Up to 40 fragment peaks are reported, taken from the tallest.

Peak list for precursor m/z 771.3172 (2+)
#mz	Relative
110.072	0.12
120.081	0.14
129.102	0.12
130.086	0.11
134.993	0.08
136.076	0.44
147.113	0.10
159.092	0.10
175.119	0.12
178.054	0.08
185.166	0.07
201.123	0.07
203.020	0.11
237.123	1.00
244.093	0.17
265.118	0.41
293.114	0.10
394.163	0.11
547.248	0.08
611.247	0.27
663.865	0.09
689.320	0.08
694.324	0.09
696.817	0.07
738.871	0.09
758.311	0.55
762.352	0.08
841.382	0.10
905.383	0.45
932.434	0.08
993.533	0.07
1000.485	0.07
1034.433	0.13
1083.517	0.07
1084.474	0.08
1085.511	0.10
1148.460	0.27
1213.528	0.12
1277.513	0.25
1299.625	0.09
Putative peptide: TYENEFFSDM[+15.9949]SR 0.99
Monoisotopic mass: 1540.6140 Da; Source protein: Cysteine--tRNA ligase, cytoplasmic (WBGene00093807, A0A2A6BE57); Protein's organism: Pristionchus pacificus; Measured neutral mass: 1540.620 Da; Stretches of unproven order: T1-Y2, S8-S11
Labelled peaks: y1+ (175.119) | y5+ (611.247) | y6+ (758.311) | y7+ (905.383) | y8+ (1034.433) | y9+ (1148.460) | y10+ (1277.513) | b2+ (265.118) | b3+ (394.163) | y5-CH4SO+ (547.248) | y7-CH4SO+ (841.382) | y9-CH4SO+ (1084.474) | a2+ (237.123) | int EN (244.093) | int YE (293.114) | F immonium (120.081) | Y immonium (136.076)

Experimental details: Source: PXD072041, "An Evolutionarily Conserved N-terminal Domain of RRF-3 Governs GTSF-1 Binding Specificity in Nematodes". Species listed for the study: Caenorhabditis briggsae and Pristionchus pacificus. Recorded for this sample: material: whole animals (gravid adults); genotype: wild type; treatment: IgG control (rabbit IgG); time: adult; extract: immunoprecipitation. The digesting enzyme was trypsin. Measured on Q Exactive Plus (HCD).